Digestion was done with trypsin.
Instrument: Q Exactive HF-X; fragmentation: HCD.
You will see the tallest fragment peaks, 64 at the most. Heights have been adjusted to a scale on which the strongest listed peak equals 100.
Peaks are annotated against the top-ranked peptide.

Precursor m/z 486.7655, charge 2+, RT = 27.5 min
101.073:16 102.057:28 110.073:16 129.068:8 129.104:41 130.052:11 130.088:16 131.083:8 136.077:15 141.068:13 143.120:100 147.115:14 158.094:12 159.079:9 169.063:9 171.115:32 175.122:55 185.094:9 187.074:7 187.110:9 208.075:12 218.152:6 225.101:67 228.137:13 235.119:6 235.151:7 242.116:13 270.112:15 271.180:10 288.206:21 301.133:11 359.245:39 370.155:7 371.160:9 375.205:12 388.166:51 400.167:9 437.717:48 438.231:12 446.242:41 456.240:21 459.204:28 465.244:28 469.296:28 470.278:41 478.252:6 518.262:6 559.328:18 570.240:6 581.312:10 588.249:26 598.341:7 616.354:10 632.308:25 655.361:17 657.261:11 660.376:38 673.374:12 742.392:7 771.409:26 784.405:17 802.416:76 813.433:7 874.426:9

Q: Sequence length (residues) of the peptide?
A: It contains 10 residues.

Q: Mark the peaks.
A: 143.120 = a2; 802.416 = y8; 129.104 = y1-H2O; 171.115 = b2; 632.308 = y6; 784.405 = y8-H2O; 130.088 = y1-NH3; 147.115 = y1; 228.137 = b3; 271.180 = y3-H2O; 478.252 = precursor-NH3 2+; 218.152 = y2; 518.262 = y5

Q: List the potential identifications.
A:
1. AVGLNNDAAK (prob. 99%)

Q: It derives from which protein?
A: ABC transporter permease (KII88_00300, A0AB35FWF1, Leuconostoc gelidum), residues 223 to 232.

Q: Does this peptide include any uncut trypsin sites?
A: Zero.